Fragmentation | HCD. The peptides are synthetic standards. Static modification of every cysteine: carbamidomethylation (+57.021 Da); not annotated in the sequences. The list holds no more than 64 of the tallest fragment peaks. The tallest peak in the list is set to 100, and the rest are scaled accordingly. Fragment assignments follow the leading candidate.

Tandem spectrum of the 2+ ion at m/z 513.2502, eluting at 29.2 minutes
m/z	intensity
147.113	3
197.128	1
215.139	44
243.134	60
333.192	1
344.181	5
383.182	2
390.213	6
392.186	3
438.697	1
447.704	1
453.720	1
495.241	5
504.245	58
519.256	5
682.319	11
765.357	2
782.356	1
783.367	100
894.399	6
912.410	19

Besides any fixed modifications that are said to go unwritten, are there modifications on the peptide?
Negative.

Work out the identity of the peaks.
147.11 = y1 +K | 333.19 = y2 +W | 390.21 = y3 +G | 519.26 = y4 +E | 682.32 = y5 +Y | 783.37 = y6 +T | 392.19 = y6++ | 912.41 = y7 +E | 243.13 = b2 +LE | 344.18 = b3 +T | 765.36 = y6-H2O | 383.18 = y6-H2O++ | 894.40 = y7-H2O | 447.70 = y7-H2O++ | 215.14 = a2 | 504.25 = prec-H2O++

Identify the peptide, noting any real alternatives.
LETYEGWK
Match confidence: very strong

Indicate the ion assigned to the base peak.
The ion observed at m/z 783.367 is y6. It represents the last 6 residues (TYEGWK), charge 1+.

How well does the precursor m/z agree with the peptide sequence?
The m/z should be 513.2506 in theory, so the error is -0.7 ppm.

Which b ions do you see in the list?
b2 and b3.

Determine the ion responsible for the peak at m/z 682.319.
Ion: y5. m/z: 682.319. Corresponds to the last 5 residues (YEGWK), charge 1+.